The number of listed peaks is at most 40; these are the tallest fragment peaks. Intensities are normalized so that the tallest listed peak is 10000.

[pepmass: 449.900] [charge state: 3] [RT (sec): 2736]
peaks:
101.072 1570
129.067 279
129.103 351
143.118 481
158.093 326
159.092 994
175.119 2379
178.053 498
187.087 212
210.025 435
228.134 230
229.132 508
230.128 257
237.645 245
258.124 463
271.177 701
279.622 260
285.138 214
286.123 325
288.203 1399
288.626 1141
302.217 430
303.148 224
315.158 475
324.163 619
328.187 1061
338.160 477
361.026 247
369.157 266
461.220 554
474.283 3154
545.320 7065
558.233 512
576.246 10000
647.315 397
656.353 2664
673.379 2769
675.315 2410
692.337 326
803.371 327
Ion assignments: 101.072 immonium Q, 158.093 y1-NH3, 159.092 immonium W, 175.119 y1, 228.134 VQ internal, 229.132 y3-NH3 2+, 230.128 AW-CO internal, 237.645 y3 2+, 258.124 AW internal, 271.177 y2-NH3, 279.622 b5-H2O 2+, 285.138 b2-H2O, 286.123 b2-NH3, 288.203 y2, 288.626 b5 2+, 303.148 b2, 338.160 b6 2+, 461.220 b4, 474.283 y3, 545.320 y4, 558.233 b5-H2O, 576.246 b5, 647.315 a6, 656.353 y5-NH3, 673.379 y5, 675.315 b6, 803.371 b7
Likeliest peptide: C[Carbamidomethyl]K[Methyl]GTDVQAWIR
Confidence: 90%
Theoretical neutral mass: 1346.6765 Da; Bonds covered: 8 of 10; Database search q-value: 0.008; Protein match: Lysozyme C (LYZ, P00698); Taxon: Gallus gallus

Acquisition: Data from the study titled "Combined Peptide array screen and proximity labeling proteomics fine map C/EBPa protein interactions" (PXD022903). The sample was sourced from Homo sapiens. Sample conditions: strain: NB4; material: cells; genotype: BirA* ligase only (control); extract: neutravidin pulldown of biotinylated proteins; method: BioID, label-free DDA, Q Exactive HF-X. Enzyme used for proteolysis: trypsin. The spectra were recorded with HCD fragmentation.